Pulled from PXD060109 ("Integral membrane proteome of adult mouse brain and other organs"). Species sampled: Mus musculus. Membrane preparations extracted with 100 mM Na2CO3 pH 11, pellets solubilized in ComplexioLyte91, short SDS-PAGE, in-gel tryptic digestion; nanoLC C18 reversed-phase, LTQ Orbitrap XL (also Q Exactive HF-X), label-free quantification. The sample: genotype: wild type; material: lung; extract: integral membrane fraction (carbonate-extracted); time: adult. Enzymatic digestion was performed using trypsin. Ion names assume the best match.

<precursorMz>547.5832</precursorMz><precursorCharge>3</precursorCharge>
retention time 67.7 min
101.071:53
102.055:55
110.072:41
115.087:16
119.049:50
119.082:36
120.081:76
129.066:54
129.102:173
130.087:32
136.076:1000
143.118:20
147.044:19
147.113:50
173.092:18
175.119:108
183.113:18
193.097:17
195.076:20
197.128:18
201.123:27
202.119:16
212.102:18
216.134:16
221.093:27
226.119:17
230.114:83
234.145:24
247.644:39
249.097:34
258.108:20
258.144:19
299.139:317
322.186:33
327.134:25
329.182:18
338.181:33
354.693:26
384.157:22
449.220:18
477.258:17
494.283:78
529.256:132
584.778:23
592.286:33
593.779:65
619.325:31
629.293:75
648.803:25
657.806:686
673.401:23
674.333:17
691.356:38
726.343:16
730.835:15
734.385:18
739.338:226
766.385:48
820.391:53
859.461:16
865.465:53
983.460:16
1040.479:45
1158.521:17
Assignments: {"175.119": "y1 +R", "338.181": "y2 +Y", "494.283": "y3 +R", "247.644": "y3++", "354.693": "y5++ +VD", "529.256": "y8++ +GYE", "593.779": "y9++ +E", "629.293": "y10++ +A", "657.806": "y11++ +G", "739.338": "y12++ +Y", "327.134": "b2 +YY", "384.157": "b3 +G", "477.258": "y3-NH3", "592.286": "y4-NH3", "691.356": "y5-NH3", "820.391": "y6-NH3", "983.460": "y7-NH3", "1040.479": "y8-NH3", "584.778": "y9-H2O++", "648.803": "y11-H2O++", "299.139": "a2", "101.071": "int(GA-CO)", "129.066": "int(GA)", "193.097": "int(YG-CO)", "221.093": "int(YG)", "258.108": "int(GAE)", "102.055": "imm E", "136.076": "imm Y"}
Peptide matches:
- YYGAEGYEVDRYR	0.99
Precursor mass error: +0.7 ppm
Explained intensity: 74%
Bond coverage: 9 of 12
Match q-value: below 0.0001
Protein match: ATP-binding cassette sub-family B member 6 (Abcb6, Q9DC29)
Location: 465-477
Species: Mus musculus
Precursor neutral mass: 1639.728 Da
Residues the ladder does not order: G6-E8, V9-D10